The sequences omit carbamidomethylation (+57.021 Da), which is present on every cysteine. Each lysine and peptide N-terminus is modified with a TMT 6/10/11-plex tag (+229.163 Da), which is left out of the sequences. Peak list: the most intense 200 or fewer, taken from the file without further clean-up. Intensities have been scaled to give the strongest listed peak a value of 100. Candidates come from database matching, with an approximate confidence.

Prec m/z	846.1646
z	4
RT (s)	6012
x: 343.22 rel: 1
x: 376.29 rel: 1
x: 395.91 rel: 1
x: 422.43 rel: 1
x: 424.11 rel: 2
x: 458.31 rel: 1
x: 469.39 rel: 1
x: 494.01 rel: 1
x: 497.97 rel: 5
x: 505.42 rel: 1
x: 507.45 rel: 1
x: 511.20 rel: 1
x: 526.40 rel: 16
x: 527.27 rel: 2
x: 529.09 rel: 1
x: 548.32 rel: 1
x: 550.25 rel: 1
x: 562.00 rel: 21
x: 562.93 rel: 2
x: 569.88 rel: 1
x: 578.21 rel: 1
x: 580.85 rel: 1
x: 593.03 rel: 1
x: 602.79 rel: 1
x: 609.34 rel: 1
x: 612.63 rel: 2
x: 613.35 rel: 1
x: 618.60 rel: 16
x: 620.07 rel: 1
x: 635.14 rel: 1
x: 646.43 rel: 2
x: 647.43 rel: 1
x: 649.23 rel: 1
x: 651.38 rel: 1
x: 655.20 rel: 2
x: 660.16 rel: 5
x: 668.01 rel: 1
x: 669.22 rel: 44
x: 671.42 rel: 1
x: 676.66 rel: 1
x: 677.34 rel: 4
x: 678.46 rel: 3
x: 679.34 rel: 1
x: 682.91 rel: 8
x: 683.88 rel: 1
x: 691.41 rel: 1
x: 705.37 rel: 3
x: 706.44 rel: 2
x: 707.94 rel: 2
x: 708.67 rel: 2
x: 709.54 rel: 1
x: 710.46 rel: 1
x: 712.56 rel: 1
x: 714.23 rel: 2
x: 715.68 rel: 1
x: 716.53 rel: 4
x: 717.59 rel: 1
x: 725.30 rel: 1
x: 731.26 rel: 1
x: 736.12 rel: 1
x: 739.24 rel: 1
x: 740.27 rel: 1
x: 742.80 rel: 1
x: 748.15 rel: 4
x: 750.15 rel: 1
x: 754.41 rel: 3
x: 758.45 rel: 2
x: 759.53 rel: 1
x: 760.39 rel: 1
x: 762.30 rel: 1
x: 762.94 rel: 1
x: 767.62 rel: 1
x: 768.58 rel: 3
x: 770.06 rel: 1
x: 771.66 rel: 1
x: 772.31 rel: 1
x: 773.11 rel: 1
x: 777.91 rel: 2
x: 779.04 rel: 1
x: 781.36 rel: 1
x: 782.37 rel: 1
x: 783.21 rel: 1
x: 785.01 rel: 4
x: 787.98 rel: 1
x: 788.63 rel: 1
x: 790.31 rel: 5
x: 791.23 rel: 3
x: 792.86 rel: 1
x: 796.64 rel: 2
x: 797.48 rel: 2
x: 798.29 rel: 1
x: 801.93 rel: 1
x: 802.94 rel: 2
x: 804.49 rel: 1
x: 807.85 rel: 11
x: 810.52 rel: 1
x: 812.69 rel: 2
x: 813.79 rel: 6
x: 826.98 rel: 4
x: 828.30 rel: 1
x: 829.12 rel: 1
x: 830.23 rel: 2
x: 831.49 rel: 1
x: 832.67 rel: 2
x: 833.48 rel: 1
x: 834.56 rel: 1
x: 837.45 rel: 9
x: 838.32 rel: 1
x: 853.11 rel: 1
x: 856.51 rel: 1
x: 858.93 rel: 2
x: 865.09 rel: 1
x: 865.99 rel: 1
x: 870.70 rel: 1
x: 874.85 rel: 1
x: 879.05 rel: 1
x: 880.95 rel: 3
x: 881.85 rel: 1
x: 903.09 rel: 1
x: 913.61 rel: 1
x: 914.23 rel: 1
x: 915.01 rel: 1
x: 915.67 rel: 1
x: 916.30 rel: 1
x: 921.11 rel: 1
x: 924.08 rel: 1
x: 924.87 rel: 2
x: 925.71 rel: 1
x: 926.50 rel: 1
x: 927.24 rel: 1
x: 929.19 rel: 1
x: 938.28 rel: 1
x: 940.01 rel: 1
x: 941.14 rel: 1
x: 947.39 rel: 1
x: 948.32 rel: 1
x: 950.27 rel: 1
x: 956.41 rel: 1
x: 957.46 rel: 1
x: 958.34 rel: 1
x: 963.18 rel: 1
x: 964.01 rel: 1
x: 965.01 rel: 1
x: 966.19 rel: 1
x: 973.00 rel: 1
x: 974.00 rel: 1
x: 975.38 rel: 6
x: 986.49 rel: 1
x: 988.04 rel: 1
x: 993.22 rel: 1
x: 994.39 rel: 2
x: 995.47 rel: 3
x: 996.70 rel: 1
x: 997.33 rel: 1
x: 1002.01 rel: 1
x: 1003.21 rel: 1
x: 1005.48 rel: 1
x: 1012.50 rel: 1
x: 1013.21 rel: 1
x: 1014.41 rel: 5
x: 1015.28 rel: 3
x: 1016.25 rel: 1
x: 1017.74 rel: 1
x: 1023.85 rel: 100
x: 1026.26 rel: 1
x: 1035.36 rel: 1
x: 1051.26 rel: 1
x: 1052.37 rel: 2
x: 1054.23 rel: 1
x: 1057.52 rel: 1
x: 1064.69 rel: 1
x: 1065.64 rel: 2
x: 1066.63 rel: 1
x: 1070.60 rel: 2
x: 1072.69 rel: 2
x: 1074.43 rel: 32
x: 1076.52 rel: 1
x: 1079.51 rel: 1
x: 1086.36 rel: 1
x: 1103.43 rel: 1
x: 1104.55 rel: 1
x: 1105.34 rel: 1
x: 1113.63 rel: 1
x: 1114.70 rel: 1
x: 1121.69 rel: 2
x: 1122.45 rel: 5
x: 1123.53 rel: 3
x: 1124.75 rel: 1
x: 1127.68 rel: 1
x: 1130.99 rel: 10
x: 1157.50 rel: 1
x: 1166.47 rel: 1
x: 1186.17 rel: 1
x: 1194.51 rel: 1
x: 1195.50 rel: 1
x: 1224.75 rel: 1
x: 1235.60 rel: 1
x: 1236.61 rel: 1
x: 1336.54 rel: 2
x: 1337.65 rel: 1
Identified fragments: y13^2 = 880.95, y16^2 = 1023.85, y16^3 = 682.91, y17^2 = 1074.43, y18^2 = 1130.99, b4 = 677.34, b5 = 790.31, b8^2 = 526.40, b9 = 1122.45, b9^2 = 562.00, b10^2 = 618.60, b11^2 = 669.22, y16-18^2 = 1014.41, b4-17 = 660.16, b5+i = 791.23, b9+i = 1123.53
Ranked matches:
  YNAVLGFGALTPTSPQSSHPDS(ph)PENEK - highly likely, 85%
PTMs: phosphorylation on S22; Calculated monoisotopic mass: 3380.6332 Da; Precursor error: -1.1 ppm; Explained intensity: 55%; Bonds covered: 7 of 26; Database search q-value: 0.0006; Order not shown by the fragments: Y1-V4, G6-G8, P12-S14, P15-K27

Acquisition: Species: Homo sapiens. Nuclear/cytosolic fractionation; LysC/trypsin digestion, TMT labelling and pooling, Fe-NTA phosphopeptide enrichment, high-pH reversed-phase fractionation (6 fractions); nanoLC on Accucore150 C18, Orbitrap Fusion Lumos, SPS-MS3 TMT. Sample details: strain: HEK293T; material: cells; extract: phosphopeptide enrichment (Fe-NTA); fraction: 1. Enzyme: trypsin. The instrument was Orbitrap Fusion Lumos, and the fragmentation method was CID. Fragment tolerance: 0.5 m/z.